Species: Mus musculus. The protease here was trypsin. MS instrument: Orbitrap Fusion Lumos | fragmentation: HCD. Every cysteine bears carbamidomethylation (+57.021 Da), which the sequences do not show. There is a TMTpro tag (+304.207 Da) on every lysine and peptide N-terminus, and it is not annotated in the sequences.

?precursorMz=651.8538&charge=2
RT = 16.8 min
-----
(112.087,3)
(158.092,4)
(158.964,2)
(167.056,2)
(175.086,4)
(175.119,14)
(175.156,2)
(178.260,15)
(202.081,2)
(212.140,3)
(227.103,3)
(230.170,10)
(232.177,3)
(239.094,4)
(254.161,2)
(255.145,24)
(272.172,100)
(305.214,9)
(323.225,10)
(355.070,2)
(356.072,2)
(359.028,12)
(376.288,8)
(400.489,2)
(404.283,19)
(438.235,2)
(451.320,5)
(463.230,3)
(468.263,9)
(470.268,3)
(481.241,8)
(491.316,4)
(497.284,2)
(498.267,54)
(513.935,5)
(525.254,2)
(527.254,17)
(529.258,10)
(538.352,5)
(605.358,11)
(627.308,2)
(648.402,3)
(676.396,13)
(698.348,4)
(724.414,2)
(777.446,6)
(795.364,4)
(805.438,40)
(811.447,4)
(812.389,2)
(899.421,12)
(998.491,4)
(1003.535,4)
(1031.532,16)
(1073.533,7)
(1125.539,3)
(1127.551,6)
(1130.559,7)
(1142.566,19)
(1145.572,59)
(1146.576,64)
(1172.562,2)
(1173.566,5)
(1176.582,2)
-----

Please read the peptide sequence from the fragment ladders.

A neutral mass of 1301.693 Da follows from the precursor at m/z 651.8538 with charge 2+.

In the y series, reading runs from the C-terminus and begins at water plus a proton (19.018):
y1 175.119: +156.101 = R
y2 272.172: +97.053 = P
y4 498.267: +226.095 = a mass that would fit E + P
y5 627.308: +129.041 = E
y6 698.348: +71.040 = A
y7 812.389: +114.041 = N
y8 899.421: +87.032 = S
MH+ minus the last y ion: 403.28 = V with the terminal +304.21

The b series goes from the N-terminus, and its starting value is a proton (1.007):
b1 404.283: +403.276 = V with the terminal +304.21
b2 491.316: +87.033 = S
b3 605.358: +114.042 = N
b4 676.396: +71.038 = A
b5 805.438: +129.042 = E
b7 1031.532: +226.094 = a mass that would fit E + P
Step from the last b ion to MH+ less water: 253.16 = a mass that would fit P + R

Reading, N- to C-terminus: VSNAE[gap 226.094]PR (unresolved stretches are given as masses).

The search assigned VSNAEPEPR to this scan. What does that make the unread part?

- PE: calculated 226.095, observed 226.094
Peptide mass: 1301.690 Da (calculated).

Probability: 0.99
Peak labels: immonium R-NH3 = 112.09, y1-NH3 = 158.09, y1 = 175.12, int SN = 202.08, int EP = 227.10, y2-H2O = 254.16, y2-NH3 = 255.15, y2 = 272.17, whole tag = 305.21, a1 = 376.29, b1 = 404.28, y4-NH3 = 481.24, b2 = 491.32, y4 = 498.27, b3 = 605.36, y5 = 627.31, a4 = 648.40, b4 = 676.40, y6 = 698.35, a5 = 777.45, y7-NH3 = 795.36, b5 = 805.44, y7 = 812.39, y8 = 899.42, a7 = 1003.54, b7 = 1031.53